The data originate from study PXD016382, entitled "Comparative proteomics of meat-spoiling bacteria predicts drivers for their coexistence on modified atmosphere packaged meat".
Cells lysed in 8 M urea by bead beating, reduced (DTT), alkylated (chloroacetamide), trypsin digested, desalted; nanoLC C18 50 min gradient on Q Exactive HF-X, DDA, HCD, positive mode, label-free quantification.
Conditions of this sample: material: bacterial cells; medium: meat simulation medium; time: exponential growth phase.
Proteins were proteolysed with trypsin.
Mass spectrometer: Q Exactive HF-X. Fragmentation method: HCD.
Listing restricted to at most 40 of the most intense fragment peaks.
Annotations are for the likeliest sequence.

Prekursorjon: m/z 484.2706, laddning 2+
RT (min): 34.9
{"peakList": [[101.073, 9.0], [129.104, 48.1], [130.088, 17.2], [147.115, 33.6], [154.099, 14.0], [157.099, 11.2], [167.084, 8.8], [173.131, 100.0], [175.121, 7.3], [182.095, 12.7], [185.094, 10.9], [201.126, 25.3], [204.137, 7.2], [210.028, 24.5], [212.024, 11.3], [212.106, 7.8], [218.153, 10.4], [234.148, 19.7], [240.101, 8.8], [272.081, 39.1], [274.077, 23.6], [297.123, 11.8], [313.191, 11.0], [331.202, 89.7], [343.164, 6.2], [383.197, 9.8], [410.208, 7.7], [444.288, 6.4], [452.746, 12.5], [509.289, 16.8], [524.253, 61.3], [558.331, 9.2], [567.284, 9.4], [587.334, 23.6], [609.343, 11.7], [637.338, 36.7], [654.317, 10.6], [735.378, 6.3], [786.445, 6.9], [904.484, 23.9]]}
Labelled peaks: 147.115 = y1, 234.148 = y2, 331.202 = y3, 444.288 = y4, 558.331 = y5, 297.123 = b3, 410.208 = b4, 524.253 = b5, 637.338 = b6, 129.104 = y1-H2O, 130.088 = y1-NH3, 313.191 = y3-H2O, 182.095 = b2-H2O, 101.073 = a1, 609.343 = a6
Best candidate: QAD[Dehydrated]INIPSK [0.35]